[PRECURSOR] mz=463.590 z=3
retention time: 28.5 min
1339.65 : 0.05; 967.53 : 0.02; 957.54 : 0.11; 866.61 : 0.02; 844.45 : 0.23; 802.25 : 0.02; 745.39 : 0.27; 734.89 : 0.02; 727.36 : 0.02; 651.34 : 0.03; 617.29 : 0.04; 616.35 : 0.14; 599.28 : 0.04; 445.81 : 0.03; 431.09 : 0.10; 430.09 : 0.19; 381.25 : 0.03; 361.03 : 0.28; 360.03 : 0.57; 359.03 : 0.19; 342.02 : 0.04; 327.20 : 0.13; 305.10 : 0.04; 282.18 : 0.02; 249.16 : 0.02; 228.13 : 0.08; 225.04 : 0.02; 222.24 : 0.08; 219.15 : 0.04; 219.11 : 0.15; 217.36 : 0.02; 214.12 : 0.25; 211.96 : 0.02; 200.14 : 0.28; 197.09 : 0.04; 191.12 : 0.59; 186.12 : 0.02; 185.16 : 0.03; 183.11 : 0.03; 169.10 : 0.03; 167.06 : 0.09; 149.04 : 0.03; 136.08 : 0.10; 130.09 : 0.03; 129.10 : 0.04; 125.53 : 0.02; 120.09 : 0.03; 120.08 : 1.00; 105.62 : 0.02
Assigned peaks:
* 616.35 = y5
* 745.39 = y6
* 844.45 = y7
* 957.54 = y8
* 219.11 = b2
* 129.10 = y1-H2O
* 130.09 = y1-NH3
* 727.36 = y6-H2O
* 191.12 = a2
* 186.12 = internal VN-CO
* 200.14 = internal NL-CO
* 214.12 = internal VN
* 228.13 = internal NL
* 327.20 = internal VNL
* 120.08 = F immonium
Top candidate: AFVNLVETRPDK (prob. 90%)
Modified residues: none | Chemical formula: C62H101N17O19 | Theoretical neutral mass: 1387.7460 Da | Explained intensity: 59% | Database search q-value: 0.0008 | From protein: Importin N-terminal domain-containing protein (SMACR_02551, A0A8S8ZGY0) | Location: 251-262 | Observed mass: 1387.748 Da | Stretches of unproven order: A1-F2, V3-N4, T8-K12

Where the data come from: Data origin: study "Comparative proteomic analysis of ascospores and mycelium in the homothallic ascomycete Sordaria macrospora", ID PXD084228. The specimen is from Sordaria macrospora. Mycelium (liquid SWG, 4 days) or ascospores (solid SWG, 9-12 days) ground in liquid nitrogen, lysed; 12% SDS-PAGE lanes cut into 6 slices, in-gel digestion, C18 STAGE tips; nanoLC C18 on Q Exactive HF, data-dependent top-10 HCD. Experimental condition: genotype: wild type; medium: SWG medium. The protease used was trypsin. Fragmentation by HCD; spectra measured on Q Exactive HF.